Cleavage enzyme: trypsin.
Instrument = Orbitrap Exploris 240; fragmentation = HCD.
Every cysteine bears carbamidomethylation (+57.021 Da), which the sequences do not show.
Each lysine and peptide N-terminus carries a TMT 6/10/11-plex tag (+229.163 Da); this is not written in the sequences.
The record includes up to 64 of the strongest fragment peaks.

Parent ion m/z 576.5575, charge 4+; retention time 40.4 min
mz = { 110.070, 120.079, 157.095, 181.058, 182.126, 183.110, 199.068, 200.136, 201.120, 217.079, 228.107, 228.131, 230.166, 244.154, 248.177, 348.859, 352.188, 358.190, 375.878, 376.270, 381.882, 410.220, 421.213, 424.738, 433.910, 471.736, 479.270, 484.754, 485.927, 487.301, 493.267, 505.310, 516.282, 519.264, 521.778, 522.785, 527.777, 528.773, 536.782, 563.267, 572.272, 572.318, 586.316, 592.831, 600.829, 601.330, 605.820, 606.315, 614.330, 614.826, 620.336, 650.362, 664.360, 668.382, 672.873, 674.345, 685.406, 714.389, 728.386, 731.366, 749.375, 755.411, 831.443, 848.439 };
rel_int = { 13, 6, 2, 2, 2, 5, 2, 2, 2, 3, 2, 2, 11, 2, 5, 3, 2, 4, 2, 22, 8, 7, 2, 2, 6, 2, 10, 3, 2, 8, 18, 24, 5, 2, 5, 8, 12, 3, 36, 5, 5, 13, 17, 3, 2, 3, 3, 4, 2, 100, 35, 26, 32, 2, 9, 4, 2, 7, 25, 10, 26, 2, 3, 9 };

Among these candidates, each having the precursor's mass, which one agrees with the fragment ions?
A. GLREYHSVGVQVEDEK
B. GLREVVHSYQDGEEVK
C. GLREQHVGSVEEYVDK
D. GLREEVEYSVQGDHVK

A, that is, GLREYHSVGVQVEDEK. Matched b and y ion counts: 16 for A, 2 for B, 2 for C and 2 for D.

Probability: 99%
Ion assignments: 376.27: y1, 505.31: y2, 620.34: y3, 749.38: y4, 848.44: y5, 685.41: b4, 424.74: b5²⁺, 493.27: b6²⁺, 536.78: b7²⁺, 358.19: b7³⁺, 586.32: b8²⁺, 614.83: b9²⁺, 410.22: b9³⁺, 664.36: b10²⁺, 728.39: b11²⁺, 485.93: b11³⁺, 487.30: y2-H2O, 244.15: y2-H2O²⁺, 731.37: y4-H2O, 668.38: b4-NH3, 831.44: b5-NH3, 484.75: b6-NH3²⁺, 527.78: b7-H2O²⁺, 605.82: b9-H2O²⁺, 606.32: b9-NH3²⁺, 157.10: VG internal, 200.14: VQ-CO internal, 228.13: VQ internal, 110.07: Imm-H, 230.17: cleaved tag